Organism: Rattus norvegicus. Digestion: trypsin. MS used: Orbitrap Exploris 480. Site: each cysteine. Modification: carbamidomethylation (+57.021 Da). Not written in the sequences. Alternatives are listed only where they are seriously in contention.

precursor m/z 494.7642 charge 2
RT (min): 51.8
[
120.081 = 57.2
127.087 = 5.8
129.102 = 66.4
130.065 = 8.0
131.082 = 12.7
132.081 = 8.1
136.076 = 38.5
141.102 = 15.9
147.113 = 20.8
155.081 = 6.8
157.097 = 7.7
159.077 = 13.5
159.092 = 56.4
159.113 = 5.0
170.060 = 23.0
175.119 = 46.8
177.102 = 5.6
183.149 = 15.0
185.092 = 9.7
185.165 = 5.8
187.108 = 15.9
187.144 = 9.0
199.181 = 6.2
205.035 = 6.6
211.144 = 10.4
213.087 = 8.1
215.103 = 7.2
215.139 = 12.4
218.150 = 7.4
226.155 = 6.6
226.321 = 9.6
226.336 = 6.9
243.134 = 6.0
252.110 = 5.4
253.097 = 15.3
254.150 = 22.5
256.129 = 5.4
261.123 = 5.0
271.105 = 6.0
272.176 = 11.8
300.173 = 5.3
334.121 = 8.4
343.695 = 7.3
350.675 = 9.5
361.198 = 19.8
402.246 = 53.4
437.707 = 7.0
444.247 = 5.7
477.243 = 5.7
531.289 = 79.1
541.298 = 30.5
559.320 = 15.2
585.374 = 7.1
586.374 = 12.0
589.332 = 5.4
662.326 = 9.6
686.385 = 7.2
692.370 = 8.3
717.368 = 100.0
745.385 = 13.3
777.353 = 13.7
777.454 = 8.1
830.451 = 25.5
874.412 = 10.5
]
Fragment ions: y1 at 175.119 | y4 at 402.246 | y5 at 531.289 | y6 at 717.368 | y7 at 830.451 | b2 at 159.077 | y6-NH3(2+) at 350.675 | b3-H2O at 254.150 | a2 at 131.082 | immonium W at 159.092
Proposed sequence: GTLWEGGIR [firm, 99%]
Monoisotopic mass: 987.5138 Da
Precursor error: +0.1 ppm
Share of listed intensity explained: 39%
Bond coverage: 5 of 8
Residues the ladder does not order: G1-T2, G6-I8